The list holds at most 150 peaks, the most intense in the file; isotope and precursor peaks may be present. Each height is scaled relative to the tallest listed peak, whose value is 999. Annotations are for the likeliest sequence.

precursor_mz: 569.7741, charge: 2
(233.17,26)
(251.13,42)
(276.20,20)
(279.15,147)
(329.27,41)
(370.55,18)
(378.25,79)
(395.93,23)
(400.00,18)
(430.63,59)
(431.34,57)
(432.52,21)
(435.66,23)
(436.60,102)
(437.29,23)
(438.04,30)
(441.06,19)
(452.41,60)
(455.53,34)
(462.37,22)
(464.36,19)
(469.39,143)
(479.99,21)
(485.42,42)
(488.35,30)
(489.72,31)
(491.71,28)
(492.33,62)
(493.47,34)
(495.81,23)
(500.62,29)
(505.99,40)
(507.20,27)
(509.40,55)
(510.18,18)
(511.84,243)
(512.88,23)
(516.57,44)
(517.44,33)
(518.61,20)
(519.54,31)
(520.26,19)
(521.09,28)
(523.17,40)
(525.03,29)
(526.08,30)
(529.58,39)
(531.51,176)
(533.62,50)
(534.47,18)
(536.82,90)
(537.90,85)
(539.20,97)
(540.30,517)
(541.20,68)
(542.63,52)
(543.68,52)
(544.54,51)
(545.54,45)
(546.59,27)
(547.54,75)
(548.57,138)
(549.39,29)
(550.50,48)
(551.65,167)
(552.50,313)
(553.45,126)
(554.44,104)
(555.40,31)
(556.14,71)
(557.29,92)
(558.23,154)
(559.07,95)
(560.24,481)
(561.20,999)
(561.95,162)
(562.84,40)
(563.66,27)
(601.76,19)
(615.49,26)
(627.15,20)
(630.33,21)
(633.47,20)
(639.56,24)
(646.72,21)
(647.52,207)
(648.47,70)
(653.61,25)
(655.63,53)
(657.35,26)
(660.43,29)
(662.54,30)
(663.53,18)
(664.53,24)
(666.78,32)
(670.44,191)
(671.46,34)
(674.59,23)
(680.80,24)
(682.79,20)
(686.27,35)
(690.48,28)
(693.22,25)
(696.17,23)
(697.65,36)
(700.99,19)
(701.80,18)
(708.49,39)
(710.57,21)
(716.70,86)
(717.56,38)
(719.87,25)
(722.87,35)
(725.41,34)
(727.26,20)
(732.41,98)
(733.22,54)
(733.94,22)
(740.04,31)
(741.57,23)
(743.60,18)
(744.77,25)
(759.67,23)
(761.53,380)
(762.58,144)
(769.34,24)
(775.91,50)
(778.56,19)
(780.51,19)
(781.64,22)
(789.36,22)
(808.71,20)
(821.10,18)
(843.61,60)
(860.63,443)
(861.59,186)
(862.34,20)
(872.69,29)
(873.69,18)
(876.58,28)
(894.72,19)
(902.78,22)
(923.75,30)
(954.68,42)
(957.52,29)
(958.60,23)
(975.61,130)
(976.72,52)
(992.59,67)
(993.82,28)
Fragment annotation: 431.34 [y4]; 560.24 [y5 +E]; 647.52 [y6 +S]; 761.53 [y7 +N]; 860.63 [y8 +V]; 975.61 [y9 +D]; 279.15 [b2 +YD]; 378.25 [b3 +V]; 492.33 [b4 +N]; 708.49 [b6 +SE]; 992.59 [b9 +NAV]; 561.20 [precursor-H2O++]; 432.52 [y4 iso1]; 648.47 [y6 iso1]; 762.58 [y7 iso1]; 861.59 [y8 iso1]; 976.72 [y9 iso1]
Proposed sequence: YDVNSENAVK [99%]
Modifications: none
Monoisotopic mass: 1137.5302 Da
Mass error: +3.0 ppm
Matched intensity: 35%
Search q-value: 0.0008
From protein: Dienelactone hydrolase domain-containing protein (SELMODRAFT_179981, D8SIF5)
Location: 210-219
Taxon: Selaginella moellendorffii
Precursor neutral mass: 1137.534 Da
Order not fixed by the main ion series: N7-V9

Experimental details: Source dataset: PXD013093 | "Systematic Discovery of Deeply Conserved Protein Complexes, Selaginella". Species sampled: Selaginella moellendorffii. Cleaved with trypsin. The mass spectrometer used for acquisition was Orbitrap Fusion Lumos. MS2 resolution: low (0.5 m/z tolerance).